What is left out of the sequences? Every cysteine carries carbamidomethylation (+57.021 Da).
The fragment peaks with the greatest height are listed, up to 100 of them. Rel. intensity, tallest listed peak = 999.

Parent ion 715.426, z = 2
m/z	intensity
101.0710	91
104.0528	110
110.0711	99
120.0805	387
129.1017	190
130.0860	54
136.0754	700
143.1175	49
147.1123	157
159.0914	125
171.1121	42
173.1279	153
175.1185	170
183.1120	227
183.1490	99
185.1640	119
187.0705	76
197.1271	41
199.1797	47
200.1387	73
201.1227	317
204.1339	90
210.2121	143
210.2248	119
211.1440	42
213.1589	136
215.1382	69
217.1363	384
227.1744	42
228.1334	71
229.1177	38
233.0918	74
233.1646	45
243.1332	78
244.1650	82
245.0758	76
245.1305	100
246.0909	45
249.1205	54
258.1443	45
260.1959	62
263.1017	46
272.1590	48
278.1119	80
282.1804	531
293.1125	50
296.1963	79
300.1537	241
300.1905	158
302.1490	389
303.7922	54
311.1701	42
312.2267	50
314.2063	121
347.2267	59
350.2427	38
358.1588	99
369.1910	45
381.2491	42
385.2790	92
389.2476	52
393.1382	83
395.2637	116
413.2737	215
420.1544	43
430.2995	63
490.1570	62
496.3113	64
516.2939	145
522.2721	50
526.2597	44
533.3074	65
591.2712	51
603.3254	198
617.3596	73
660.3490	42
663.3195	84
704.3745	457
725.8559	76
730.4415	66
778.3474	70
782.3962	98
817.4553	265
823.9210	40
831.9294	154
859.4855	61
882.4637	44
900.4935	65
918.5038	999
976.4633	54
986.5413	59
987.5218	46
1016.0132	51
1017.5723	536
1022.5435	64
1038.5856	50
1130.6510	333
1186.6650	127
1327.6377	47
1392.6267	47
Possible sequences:
1. VTVLVTLTSPIMR (near certain)
Molecular formula: C64H116N16O18S; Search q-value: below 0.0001; Observed mass: 1428.837 Da; Order taken from the database: V1-T2, P10-M12
Labelled peaks: y8 918.5038; y9 1017.5723; b3-H2O 282.1804; y6 704.3745; y10 1130.6510; b2 201.1227; y7 817.4553; b2-H2O 183.1120; b4 413.2737; y5 603.3254; y1 175.1185; b3 300.1905; a2 173.1279; y4 516.2939; internal TVL 314.2063; b4-H2O 395.2637; imm M 104.0528; a4 385.2790; internal TVL-H2O 296.1963; y8-H2O 900.4935; internal VLV 312.2267

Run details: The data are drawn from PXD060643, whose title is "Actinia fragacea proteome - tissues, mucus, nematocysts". The origin of the sample is Actinia fragacea. Conditions of this sample: material: nematocysts; extract: SDT buffer protein extract, trypsin digest. Peptides were generated by digestion with trypsin. Instrument for these spectra: Q Exactive HF.